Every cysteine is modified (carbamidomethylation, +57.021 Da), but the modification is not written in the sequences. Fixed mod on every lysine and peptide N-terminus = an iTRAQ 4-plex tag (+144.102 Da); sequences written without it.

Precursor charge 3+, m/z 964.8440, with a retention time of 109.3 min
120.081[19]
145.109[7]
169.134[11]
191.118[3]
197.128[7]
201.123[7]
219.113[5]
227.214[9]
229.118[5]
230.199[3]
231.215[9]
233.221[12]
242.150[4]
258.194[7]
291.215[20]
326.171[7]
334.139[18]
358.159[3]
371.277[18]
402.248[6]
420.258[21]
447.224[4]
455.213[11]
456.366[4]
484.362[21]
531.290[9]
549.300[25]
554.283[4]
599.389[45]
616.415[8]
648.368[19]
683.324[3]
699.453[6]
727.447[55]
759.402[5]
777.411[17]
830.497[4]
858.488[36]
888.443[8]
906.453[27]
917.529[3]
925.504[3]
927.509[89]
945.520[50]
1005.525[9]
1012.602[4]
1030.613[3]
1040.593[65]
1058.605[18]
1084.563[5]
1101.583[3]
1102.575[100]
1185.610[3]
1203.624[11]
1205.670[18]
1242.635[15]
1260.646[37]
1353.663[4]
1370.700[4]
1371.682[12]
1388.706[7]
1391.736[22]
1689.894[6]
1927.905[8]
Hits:
- ILIDQMSIFADLQGTPVEEVEEK - 0.99
PTMs: only the fixed ones
Chemical formula: C123[13C]6H210N28[15N]2O42S
Calculated mass: 2891.5082 Da
Backbone bonds with an ion: 21 of 22
Taxon: Neisseria gonorrhoeae
Order taken from the database: A10-D11
Ions assigned:
291.22  y1
420.26  y2
549.30  y3
648.37  y4
777.41  y5
906.45  y6
1005.53  y7
1102.58  y8
1203.62  y9
1260.65  y10
1388.71  y11
258.19  b1
371.28  b2
484.36  b3
599.39  b4
727.45  b5
858.49  b6
945.52  b7
1058.61  b8
1205.67  b9
1391.74  b11
1689.89  b14
402.25  y2-H2O
531.29  y3-H2O
759.40  y5-H2O
888.44  y6-H2O
1084.56  y8-H2O
1185.61  y9-H2O
1242.64  y10-H2O
1370.70  y11-H2O
1371.68  y11-NH3
927.51  b7-H2O
1040.59  b8-H2O
230.20  a1
456.37  a3
699.45  a5
830.50  a6
917.53  a7
1030.61  a8
169.13  PV-CO internal
191.12  FA-CO internal
197.13  PV internal
201.12  SI internal
219.11  FA internal
229.12  ID internal
242.15  LQ internal
326.17  PVE internal
334.14  FAD internal
358.16  VEE internal
447.22  IFAD internal
455.21  PVEE internal
554.28  PVEEV internal
683.32  PVEEVE internal
120.08  immonium F
145.11  tag ion

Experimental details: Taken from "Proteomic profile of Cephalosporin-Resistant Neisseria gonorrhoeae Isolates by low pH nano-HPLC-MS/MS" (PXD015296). The sample analysed here came from Neisseria gonorrhoeae. Conditions of this sample: material: cells; medium: GC agar; time: 20 h growth; extract: whole-cell lysate, tryptic peptides; itraq channels: reference strain ATCC 49226 (114) and three cephalosporin-resistant clinical isolates (115, 116, 117). Proteolysis: trypsin. The spectra were recorded on Q Exactive.